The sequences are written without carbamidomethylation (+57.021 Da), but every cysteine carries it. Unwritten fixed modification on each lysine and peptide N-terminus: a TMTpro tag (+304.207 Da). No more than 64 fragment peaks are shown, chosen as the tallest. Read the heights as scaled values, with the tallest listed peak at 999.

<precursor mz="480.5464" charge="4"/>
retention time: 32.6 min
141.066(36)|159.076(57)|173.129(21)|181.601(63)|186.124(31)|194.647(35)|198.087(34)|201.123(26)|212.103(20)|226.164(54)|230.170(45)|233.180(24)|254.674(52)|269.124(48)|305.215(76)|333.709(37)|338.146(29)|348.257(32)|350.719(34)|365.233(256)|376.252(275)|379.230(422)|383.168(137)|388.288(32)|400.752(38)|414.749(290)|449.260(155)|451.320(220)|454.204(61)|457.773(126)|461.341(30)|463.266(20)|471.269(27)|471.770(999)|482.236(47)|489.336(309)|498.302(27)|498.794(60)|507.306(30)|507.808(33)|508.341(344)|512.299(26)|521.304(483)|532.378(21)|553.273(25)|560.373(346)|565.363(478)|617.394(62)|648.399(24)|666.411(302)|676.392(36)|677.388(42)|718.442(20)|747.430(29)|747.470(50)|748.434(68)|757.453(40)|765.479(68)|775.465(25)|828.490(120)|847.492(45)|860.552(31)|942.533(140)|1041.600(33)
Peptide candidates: unidentified
Precursor neutral mass: 1918.156 Da

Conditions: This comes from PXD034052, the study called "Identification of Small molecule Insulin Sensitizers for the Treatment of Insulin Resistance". Species sampled: Mus musculus. Conditions of this sample: multiplex: pooled TMTpro-16plex channels of mixed experimental conditions. The sample was digested using trypsin. Instrument used: Orbitrap Eclipse. Fragmentation used: HCD.